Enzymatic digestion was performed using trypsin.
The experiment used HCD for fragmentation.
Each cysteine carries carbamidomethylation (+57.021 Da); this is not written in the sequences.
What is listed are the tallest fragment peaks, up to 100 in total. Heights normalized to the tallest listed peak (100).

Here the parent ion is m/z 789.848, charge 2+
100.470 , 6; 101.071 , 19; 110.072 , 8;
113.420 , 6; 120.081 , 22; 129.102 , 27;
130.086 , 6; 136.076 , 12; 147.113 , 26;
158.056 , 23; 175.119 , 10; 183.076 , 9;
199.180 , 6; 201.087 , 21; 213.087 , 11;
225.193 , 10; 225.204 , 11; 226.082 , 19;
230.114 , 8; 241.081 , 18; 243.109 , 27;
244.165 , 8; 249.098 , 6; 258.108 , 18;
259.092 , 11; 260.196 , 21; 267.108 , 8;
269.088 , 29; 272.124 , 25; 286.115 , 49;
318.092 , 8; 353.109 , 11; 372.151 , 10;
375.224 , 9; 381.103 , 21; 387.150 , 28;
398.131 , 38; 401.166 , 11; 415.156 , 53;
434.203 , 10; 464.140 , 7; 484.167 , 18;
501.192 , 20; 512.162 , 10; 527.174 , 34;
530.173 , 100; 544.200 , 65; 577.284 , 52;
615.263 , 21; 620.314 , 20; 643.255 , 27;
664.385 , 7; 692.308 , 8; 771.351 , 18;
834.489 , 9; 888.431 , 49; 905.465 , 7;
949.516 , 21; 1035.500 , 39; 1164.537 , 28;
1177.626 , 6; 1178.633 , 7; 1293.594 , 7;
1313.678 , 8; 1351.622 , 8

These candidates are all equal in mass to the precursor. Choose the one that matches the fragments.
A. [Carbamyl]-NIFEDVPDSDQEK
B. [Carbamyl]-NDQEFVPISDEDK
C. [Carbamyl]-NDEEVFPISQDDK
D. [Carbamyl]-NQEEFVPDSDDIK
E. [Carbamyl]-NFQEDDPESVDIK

Answer: D

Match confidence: probable
What each peak is: 147.113 [y1]; 260.196 [y2]; 375.224 [y3]; 577.284 [y5]; 692.308 [y6]; 888.431 [y8]; 1035.500 [y9]; 1164.537 [y10]; 1293.594 [y11]; 158.056 [b1]; 286.115 [b2]; 415.156 [b3]; 544.200 [b4]; 129.102 [y1-H2O]; 130.086 [y1-NH3]; 771.351 [y7-H2O]; 269.088 [b2-NH3]; 398.131 [b3-NH3]; 527.174 [b4-NH3]; 213.087 [internal-PD]; 230.114 [internal-QE-CO]; 241.081 [internal-EE-H2O]; 258.108 [internal-QE]; 259.092 [internal-EE]; 318.092 [internal-DSD]; 387.150 [internal-QEE]; 530.173 [internal-PDSDD]; 643.255 [internal-PDSDDI]; 101.071 [imm(Q)]; 120.081 [imm(F)]